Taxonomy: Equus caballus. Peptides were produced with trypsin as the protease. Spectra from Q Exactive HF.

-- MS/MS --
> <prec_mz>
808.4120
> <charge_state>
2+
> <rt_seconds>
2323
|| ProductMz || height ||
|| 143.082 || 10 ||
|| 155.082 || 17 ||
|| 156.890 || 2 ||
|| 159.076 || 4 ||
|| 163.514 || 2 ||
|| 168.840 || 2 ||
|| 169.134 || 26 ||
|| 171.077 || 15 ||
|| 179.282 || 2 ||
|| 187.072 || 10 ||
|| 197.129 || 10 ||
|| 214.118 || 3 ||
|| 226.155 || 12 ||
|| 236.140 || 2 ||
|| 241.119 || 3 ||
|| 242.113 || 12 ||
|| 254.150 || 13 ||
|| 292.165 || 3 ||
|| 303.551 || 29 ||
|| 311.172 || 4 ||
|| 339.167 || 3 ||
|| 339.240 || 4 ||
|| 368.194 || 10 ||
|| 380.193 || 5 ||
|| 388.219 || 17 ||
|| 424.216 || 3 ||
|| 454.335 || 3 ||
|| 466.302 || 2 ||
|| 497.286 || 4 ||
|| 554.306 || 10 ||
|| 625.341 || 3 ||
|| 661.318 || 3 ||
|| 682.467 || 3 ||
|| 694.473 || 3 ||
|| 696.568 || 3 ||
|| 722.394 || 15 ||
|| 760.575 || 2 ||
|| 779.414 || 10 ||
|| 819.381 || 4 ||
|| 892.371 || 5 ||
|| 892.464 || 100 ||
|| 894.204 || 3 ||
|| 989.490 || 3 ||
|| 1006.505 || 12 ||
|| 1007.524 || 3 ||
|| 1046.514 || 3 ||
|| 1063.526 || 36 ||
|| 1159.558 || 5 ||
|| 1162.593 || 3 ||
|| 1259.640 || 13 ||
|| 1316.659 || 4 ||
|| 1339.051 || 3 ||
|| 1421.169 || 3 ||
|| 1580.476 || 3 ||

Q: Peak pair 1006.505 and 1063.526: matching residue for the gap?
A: The gap amounts to 57.021; the matching residue is glycine (G) at residue mass 57.021.

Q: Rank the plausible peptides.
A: GELGPVGNP(+15.99)GPAGPAGPR (confidence 90%)

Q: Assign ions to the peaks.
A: 143.082 (int. P(+15.99)G-CO) | 155.082 (int. GP) | 159.076 (a2) | 169.134 (int. PV-CO) | 171.077 (int. P(+15.99)G) | 187.072 (b2) | 197.129 (int. PV) | 254.150 (int. GPV) | 311.172 (int. GPVG) | 339.167 (b4-H2O) | 368.194 (int. PVGN) | 497.286 (y5) | 554.306 (y6) | 625.341 (y7) | 722.394 (y8) | 779.414 (y9) | 892.464 (y10) | 989.490 (y11-NH3) | 1006.505 (y11) | 1063.526 (y12) | 1162.593 (y13) | 1259.640 (y14) | 1316.659 (y15)